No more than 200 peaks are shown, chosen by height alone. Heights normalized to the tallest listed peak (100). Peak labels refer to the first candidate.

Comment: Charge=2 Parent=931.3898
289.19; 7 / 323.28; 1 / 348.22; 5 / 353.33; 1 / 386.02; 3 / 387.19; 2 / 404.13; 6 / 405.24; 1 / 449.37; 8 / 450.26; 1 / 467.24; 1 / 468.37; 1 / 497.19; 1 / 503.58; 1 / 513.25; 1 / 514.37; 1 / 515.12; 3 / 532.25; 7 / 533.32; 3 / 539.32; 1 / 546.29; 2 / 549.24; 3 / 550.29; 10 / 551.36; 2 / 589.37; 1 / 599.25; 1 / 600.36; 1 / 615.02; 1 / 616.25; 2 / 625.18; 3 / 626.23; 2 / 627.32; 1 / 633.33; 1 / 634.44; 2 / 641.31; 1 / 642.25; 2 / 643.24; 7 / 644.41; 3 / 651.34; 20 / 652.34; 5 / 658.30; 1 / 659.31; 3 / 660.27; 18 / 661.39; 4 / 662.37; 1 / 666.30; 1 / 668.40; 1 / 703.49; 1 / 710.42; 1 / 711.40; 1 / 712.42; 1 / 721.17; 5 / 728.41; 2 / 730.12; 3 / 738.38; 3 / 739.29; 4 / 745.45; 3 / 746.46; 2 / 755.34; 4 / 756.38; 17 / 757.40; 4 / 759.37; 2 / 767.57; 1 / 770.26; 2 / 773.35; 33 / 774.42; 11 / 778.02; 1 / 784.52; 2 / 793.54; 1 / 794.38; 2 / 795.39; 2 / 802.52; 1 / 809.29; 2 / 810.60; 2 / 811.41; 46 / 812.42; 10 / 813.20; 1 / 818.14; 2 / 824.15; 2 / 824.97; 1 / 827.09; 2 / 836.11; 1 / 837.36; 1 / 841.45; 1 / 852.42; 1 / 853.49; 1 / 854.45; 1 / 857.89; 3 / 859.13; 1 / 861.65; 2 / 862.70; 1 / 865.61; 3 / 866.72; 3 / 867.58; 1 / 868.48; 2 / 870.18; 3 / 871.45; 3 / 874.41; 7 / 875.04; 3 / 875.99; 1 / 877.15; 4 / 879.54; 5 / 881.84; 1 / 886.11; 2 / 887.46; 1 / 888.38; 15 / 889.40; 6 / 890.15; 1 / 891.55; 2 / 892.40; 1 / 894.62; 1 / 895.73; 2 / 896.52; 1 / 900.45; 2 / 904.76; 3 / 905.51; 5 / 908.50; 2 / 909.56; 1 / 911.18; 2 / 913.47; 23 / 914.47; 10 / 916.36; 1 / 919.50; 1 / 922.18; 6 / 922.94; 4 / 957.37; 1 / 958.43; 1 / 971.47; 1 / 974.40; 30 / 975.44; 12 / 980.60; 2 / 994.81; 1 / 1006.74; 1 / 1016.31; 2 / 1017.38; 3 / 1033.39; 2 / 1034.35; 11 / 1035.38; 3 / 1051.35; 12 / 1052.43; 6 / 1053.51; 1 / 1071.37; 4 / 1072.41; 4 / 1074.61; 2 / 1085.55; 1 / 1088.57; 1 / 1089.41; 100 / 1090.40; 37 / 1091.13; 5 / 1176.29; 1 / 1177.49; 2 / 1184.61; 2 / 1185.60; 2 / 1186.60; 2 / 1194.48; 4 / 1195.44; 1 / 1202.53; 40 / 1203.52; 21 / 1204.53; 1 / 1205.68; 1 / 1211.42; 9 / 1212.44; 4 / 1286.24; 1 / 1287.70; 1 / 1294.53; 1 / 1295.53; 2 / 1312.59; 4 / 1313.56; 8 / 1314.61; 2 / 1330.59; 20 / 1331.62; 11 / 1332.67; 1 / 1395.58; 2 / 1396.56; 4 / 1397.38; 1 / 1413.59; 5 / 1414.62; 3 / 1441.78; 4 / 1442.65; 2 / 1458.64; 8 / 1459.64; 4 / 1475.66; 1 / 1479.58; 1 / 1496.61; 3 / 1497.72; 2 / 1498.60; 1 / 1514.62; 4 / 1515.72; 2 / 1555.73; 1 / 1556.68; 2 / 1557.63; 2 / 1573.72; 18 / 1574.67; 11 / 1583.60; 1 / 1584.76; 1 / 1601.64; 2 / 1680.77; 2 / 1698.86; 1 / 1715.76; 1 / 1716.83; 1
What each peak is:
348.22  y3
449.37  y4
550.29  y5
651.34  y6
811.41  y7
974.40  y8
1089.41  y9
1202.53  y10
1330.59  y11
1458.64  y12
1573.72  y13
874.41  y14^2
289.19  b2
404.13  b3
660.27  b5
773.35  b6
888.38  b7
1051.35  b8
1211.42  b9
1413.59  b11
1514.62  b12
1071.37  y9-H2O
1184.61  y10-H2O
1313.56  y11-NH3
386.02  b3-H2O
515.12  b4-NH3
642.25  b5-H2O
643.24  b5-NH3
755.34  b6-H2O
756.38  b6-NH3
1034.35  b8-NH3
1194.48  b9-NH3
1395.58  b11-H2O
1396.56  b11-NH3
1496.61  b12-H2O
405.24  b3 13C
450.26  y4 13C
551.36  y5 13C
644.41  b5-NH3 13C
652.34  y6 13C
661.39  b5 13C
757.40  b6-NH3 13C
774.42  b6 13C
812.42  y7 13C
889.40  b7 13C
975.44  y8 13C
1035.38  b8-NH3 13C
1052.43  b8 13C
1090.40  y9 13C
1185.60  y10-H2O 13C
1195.44  b9-NH3 13C
1203.52  y10 13C
1212.44  b9 13C
1314.61  y11-NH3 13C
1331.62  y11 13C
1397.38  b11-NH3 13C
1414.62  b11 13C
1459.64  y12 13C
1497.72  b12-H2O 13C
1515.72  b12 13C
1574.67  y13 13C
Top candidate: NC(+71.04)DQQIDYC(+57.02)TTTSNK - 0.90
Chemical formula: C73H116N22O31S2
Error: +1.7 ppm
Share of listed intensity explained: 69%
Bond coverage: 12 of 14
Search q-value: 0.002

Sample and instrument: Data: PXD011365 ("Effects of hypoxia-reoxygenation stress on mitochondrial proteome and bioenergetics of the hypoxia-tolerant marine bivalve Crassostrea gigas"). Taxonomy: Magallana gigas. Sample details: material: gill mitochondria; extract: phosphoprotein-enriched mitochondrial proteins. Digest: trypsin. Fragmentation = CID. Fragments were measured at unit resolution, so match them within 0.5 m/z.